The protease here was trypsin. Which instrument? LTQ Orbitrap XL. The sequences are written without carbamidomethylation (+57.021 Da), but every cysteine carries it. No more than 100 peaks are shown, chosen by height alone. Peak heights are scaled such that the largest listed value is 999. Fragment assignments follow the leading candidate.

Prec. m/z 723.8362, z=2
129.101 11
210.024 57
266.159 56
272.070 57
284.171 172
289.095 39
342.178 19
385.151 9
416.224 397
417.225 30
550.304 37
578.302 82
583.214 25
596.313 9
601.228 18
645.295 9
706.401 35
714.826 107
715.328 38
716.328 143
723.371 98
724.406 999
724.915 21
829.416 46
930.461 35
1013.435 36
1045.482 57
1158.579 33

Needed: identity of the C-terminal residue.
The residue is arginine (R).

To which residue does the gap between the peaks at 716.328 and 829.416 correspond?
The residue matching the gap of 113.088 is leucine or isoleucine (L/I), residue mass 113.084.

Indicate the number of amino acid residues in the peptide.
The peptide is 13 residues long.

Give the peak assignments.
416.22 [y4], 645.30 [y6], 716.33 [y7], 829.42 [y8], 930.46 [y9], 1045.48 [y10], 1158.58 [y11], 289.10 [b2], 272.07 [b2-NH3], 385.15 [b3-NH3], 601.23 [b5-NH3], 1013.44 [b9-H2O], 714.83 [parent-H2O²⁺], 417.23 [y4 isotope], 715.33 [parent-H2O²⁺ isotope]

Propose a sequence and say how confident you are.
QCLDTIANDPGSR
Certainty: almost certain

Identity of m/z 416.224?
Peak m/z 416.224 -> y4: the last 4 residues (PGSR), charge 1+.

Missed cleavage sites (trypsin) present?
The peptide contains none.

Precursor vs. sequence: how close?
We calculate m/z 723.8357, so the error is +0.7 ppm.